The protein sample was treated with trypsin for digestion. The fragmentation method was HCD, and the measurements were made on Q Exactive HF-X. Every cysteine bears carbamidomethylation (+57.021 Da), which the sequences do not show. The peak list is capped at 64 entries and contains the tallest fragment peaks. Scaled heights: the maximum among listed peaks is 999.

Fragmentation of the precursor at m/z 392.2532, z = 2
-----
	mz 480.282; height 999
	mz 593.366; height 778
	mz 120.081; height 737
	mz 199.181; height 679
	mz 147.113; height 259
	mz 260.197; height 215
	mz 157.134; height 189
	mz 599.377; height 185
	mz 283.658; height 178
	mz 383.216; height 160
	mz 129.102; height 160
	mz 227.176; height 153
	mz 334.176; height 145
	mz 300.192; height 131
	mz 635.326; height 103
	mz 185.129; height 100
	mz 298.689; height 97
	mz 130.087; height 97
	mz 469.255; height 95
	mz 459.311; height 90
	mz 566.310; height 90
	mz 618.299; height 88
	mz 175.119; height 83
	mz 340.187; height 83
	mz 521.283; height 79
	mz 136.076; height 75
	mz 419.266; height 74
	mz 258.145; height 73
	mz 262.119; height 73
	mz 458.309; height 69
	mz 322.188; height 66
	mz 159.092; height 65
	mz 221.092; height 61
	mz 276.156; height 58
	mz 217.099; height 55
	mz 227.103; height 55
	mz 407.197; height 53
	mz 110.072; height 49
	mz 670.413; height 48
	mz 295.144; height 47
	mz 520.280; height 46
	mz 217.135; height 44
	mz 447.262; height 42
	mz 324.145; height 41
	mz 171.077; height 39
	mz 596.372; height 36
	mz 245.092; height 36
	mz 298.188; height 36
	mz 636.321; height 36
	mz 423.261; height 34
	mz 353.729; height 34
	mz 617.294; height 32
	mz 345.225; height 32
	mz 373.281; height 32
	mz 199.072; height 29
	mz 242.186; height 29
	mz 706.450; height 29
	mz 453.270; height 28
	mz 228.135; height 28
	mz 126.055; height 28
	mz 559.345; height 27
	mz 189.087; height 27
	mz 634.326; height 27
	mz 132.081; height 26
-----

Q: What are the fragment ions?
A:
- y1, 147.113
- y2, 260.197
- a2, 157.134
- y5, 599.377
- y1-H2O, 129.102
- y5(2+), 300.192
- b2, 185.129
- y1-NH3, 130.087
- y6, 670.413
- y3, 373.281
- y2-H2O, 242.186

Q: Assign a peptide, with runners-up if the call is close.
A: IAPEILK
Conf.: high, 95%

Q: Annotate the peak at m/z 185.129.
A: The peak at m/z 185.129 comes from b2, that is, the first 2 residues (IA), charge 1+.